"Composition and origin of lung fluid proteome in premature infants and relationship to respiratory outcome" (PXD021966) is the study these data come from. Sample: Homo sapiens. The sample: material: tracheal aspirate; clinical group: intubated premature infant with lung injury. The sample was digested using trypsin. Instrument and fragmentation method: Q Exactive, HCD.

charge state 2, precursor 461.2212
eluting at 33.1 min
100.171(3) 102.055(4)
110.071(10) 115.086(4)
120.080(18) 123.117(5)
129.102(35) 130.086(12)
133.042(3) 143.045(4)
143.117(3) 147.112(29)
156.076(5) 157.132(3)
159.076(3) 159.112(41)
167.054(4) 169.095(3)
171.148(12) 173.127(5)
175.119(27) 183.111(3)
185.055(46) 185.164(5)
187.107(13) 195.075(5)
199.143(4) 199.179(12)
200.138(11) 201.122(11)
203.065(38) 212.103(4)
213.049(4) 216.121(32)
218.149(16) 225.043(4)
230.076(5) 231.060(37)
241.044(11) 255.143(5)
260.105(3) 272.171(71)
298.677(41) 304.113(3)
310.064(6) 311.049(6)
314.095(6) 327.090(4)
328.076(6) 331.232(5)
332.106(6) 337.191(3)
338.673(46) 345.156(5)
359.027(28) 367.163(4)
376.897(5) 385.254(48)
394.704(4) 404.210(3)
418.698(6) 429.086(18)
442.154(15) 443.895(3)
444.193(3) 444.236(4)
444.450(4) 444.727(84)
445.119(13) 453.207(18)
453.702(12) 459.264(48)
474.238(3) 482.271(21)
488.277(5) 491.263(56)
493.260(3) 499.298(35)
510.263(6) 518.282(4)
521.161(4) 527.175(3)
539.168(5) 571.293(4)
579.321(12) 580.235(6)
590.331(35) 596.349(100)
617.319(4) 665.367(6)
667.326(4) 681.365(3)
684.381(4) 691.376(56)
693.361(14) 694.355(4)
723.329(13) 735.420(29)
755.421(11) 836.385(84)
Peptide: DDTVC[+57.0215]LAK, secure, 99%
Formula: C37H64N10O15S; Monoisotopic mass: 920.4273 Da; Intensity explained: 24%; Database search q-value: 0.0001; Protein: Serotransferrin (TF, P02787); Species: Homo sapiens; Measured neutral mass: 920.428 Da; Stretches of unproven order: none
Identified fragments:
- 147.11: y_1
- 218.15: y_2
- 331.23: y_3
- 491.26: y_4
- 590.33: y_5
- 691.38: y_6
- 231.06: b_2
- 332.11: b_3
- 129.10: y_1-H2O
- 130.09: y_1-NH3
- 200.14: y_2-H2O
- 201.12: y_2-NH3
- 474.24: y_4-NH3
- 394.70: y_7-H2O 2+
- 213.05: b_2-H2O
- 314.10: b_3-H2O
- 203.07: a_2
- 304.11: a_3
- 345.16: int(C[+57.0215]LA)
- 133.04: imm. C(cam)